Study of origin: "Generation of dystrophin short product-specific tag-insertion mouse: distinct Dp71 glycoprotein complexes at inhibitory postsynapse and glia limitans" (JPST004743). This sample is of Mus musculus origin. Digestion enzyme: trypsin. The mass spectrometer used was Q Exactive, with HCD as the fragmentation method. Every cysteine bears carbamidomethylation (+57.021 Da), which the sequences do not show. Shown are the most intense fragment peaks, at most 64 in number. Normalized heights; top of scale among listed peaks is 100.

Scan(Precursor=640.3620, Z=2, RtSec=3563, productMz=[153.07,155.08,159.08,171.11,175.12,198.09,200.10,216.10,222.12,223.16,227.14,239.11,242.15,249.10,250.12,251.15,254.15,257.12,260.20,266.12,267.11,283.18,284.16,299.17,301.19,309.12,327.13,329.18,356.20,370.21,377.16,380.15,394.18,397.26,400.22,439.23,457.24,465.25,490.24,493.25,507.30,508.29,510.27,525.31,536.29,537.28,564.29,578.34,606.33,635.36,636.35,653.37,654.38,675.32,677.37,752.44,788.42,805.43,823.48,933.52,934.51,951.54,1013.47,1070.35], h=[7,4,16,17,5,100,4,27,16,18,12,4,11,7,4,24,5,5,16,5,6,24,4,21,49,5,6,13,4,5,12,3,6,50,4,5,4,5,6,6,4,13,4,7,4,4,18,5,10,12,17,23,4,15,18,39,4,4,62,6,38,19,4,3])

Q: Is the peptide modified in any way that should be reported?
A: No, none.

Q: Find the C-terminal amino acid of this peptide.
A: Lysine, symbol K.

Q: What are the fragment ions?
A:
mz,ion
159.08,b2
171.11,internal GL
198.09,b3-H2O
200.10,internal QA
216.10,b3
223.16,internal HI-CO
242.15,internal LQ
251.15,internal HI
257.12,internal QQ
260.20,y2
266.12,internal QH
299.17,internal GLQ
301.19,a4
329.18,b4
370.21,internal GLQA
397.26,y3
400.22,internal TGLQ
439.23,b5-H2O
457.24,b5
493.25,internal VQQH
507.30,y4-H2O
508.29,y4-NH3
510.27,b6-H2O
525.31,y4
636.35,y5-NH3
653.37,y5
752.44,y6
823.48,y7
934.51,y8-NH3
951.54,y8

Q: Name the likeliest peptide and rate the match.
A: GTGLQAVQQHIK
Confidence: 99%

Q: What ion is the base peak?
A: At m/z 198.09: b3-H2O, corresponding to the first 3 residues (GTG), charge 1+ after loss of water.

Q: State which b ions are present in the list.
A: b2, b3, b4 and b5.

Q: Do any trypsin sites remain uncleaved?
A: No missed sites.